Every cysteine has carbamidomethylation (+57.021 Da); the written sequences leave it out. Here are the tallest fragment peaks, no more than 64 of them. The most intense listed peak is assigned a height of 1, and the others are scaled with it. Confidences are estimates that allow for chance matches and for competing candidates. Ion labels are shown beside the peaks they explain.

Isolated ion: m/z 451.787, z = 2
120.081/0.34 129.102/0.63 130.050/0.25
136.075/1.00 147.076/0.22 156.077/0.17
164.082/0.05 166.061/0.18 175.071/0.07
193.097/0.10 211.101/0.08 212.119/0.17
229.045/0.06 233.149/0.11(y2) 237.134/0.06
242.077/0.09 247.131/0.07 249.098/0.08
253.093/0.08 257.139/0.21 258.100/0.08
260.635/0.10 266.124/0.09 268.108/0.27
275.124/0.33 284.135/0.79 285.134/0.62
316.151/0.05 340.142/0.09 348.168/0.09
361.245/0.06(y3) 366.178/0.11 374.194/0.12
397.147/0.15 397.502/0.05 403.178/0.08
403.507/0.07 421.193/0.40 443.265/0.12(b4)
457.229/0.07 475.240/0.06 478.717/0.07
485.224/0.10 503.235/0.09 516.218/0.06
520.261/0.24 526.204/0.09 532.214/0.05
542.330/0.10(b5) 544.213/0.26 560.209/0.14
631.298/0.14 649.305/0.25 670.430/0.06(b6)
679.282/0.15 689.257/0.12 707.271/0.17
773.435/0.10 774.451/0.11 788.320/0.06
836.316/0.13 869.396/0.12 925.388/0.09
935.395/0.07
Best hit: KNVTVKTI
ID confidence: 0.85
PTMs: none
Chemical formula: C40H75N11O12
Explained intensity: 4%
Source protein: Nucleosome assembly protein 1-like 4 (NAP1L4, Q99733)
Location: 258-265

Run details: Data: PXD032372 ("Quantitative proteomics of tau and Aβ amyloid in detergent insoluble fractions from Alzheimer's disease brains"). The sample derives from Homo sapiens. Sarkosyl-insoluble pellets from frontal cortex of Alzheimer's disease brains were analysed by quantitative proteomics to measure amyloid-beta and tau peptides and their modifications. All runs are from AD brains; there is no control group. Recorded for this sample: material: frontal cortex; clinical group: Alzheimer's disease. Proteins were proteolysed with Lys-N. MS/MS on Orbitrap Eclipse, fragmentation by HCD.